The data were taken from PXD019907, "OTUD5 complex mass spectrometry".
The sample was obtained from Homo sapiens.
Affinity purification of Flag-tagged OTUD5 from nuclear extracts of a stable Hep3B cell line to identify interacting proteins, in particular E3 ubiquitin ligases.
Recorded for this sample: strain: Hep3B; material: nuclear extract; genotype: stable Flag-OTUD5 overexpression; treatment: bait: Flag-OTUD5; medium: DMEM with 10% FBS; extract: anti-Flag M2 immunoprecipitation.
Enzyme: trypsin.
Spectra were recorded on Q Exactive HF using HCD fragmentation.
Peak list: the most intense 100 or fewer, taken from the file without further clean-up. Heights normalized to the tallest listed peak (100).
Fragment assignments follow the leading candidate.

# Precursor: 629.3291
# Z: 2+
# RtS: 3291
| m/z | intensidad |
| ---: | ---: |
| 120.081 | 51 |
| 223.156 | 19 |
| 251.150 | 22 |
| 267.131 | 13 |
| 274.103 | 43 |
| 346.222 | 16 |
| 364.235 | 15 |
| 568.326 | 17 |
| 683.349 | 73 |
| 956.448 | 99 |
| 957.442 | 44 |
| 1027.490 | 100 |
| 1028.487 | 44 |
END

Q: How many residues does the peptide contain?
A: Its length is 12 residues.

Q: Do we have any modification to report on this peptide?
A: The answer is no.

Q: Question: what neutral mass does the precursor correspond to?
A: The calculation (m/z − 1.00728) × 2 returns 1256.644 Da.

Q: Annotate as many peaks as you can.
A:
* 1027.490 = b10+
* 956.448 = b9+
* 683.349 = b6+
* 120.081 = immonium F
* 1028.487 = b10+ isotope
* 274.103 = int(DTG)
* 251.150 = b2+
* 223.156 = a2+
* 568.326 = b5+
* 346.222 = b3-H2O+
* 364.235 = b3+

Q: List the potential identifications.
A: HILGFDTGDAVL
Match confidence: 99%
Runners-up: n/a